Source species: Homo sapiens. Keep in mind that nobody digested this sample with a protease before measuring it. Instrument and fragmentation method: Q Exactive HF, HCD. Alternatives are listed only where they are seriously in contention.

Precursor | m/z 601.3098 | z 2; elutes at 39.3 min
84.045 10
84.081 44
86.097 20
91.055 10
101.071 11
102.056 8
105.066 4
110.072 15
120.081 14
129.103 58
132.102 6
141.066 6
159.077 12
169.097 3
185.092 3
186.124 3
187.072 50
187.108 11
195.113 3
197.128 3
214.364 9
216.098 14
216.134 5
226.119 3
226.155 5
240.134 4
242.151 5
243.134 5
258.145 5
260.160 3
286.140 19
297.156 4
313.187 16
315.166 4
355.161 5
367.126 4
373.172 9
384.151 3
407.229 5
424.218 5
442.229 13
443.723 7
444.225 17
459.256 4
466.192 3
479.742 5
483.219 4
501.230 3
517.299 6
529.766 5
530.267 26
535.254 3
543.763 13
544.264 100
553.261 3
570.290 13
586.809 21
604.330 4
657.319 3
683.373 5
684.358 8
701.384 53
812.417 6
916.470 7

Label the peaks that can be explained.
132.10: y1+ | 260.16: y2+ | 517.30: y4+ | 604.33: y5+ | 701.38: y6+ | 916.47: y8+ | 187.07: b2+ | 286.14: b3+ | 373.17: b4+ | 501.23: b5+ | 242.15: y2-H2O+ | 243.13: y2-NH3+ | 683.37: y6-H2O+ | 684.36: y6-NH3+ | 812.42: y7-NH3+ | 355.16: b4-H2O+ | 483.22: b5-H2O+ | 159.08: a2+ | 258.15: a3+ | 297.16: int(VSQ-H2O) | 313.19: int(PSK) | 315.17: int(VSQ) | 442.23: int(PSKE) | 570.29: int(PSKEQ) | 84.05: immonium E-H2O | 84.08: immonium K-NH3 | 86.10: immonium L/I | 101.07: immonium Q | 102.06: immonium E

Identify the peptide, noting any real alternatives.
GEVSQPSKEQL
Estimated confidence: 99%

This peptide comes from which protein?
Partner of Y14 and mago (PYM1, Q9BRP8), residues 174 to 184.